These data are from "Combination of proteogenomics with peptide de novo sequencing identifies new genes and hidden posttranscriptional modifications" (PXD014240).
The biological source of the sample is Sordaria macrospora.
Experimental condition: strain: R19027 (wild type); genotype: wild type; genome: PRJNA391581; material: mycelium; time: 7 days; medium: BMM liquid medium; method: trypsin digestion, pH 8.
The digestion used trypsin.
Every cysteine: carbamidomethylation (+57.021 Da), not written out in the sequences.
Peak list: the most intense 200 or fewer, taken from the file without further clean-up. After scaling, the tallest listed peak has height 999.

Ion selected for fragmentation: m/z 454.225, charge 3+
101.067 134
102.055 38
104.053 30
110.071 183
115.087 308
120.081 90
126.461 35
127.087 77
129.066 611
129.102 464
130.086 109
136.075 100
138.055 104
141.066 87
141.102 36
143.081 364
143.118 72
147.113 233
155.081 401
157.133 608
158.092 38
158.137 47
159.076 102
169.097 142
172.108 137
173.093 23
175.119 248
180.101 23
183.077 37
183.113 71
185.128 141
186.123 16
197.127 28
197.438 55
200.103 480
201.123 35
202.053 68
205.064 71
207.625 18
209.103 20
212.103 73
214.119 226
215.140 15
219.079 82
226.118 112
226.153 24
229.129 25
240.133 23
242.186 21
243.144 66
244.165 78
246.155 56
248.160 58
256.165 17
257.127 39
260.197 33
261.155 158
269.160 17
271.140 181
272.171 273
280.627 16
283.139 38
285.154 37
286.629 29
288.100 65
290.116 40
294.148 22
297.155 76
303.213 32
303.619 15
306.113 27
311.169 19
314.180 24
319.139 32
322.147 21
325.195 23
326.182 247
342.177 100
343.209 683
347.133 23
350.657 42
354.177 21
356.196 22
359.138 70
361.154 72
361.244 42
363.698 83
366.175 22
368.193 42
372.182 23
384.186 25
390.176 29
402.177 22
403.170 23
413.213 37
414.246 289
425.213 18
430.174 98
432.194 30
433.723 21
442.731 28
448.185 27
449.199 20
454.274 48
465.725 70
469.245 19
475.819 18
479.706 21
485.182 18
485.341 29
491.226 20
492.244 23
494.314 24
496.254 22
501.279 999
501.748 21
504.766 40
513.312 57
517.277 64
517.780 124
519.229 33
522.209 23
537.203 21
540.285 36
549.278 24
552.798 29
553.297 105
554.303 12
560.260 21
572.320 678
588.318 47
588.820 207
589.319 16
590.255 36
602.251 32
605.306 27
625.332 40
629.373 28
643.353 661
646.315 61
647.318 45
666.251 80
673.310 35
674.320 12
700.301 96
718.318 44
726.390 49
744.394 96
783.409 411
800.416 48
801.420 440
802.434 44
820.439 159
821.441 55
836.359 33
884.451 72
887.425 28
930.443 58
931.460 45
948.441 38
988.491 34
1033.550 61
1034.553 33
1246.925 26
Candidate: GAAAAAM[Oxidation]GTAASAPAR
Match probability: 99%
Formula: C54H93N19O20S
Calculated monoisotopic mass: 1359.6565 Da
Backbone bonds with an ion: 14 of 15
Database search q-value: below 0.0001
Neutral mass: 1359.653 Da
Peak identities: y(1) = 175.12, y(2) = 246.16, y(3) = 343.21, y(3)^2 = 172.11, y(4) = 414.25, y(4)^2 = 207.63, y(5) = 501.28, y(6) = 572.32, y(7) = 643.35, y(8) = 744.39, y(9) = 801.42, b(2) = 129.07, b(3) = 200.10, b(4) = 271.14, b(5) = 342.18, b(6) = 413.21, b(9) = 718.32, y(1)-NH3 = 158.09, y(2)-NH3 = 229.13, y(3)-H2O = 325.20, y(3)-NH3 = 326.18, y(7)-H2O = 625.33, y(8)-H2O = 726.39, y(8)-H2O^2 = 363.70, y(9)-H2O = 783.41, y(10)-CH4SO = 884.45, y(10)-H2O = 930.44, y(10)-H2O^2 = 465.73, b(7)-CH4SO = 496.25, b(9)-H2O = 700.30, a(4) = 243.14, a(5) = 314.18, int AA-CO = 115.09, int GT-H2O = 141.07, int AP-CO = 141.10, int AA = 143.08, int TA-H2O = 155.08, int GT = 159.08, int AP = 169.10, int TA = 173.09, int M[Oxidation]G = 205.06, int AAA = 214.12, int AM[Oxidation] = 219.08, int APA = 240.13, int AAAA = 285.15, int M[Oxidation]GT-H2O = 288.10, int AAM[Oxidation] = 290.12, int M[Oxidation]GT = 306.11, int AAAM[Oxidation] = 361.15, imm. M = 104.05
Apparently also in the isolation window: AIAAGGVSKEDLTK (3+), giving y(1) = 147.11, b(2) = 185.13, y(2) = 248.16, b(3) = 256.17, y(3) = 361.24, y(7) = 820.44, y(10) = 1033.55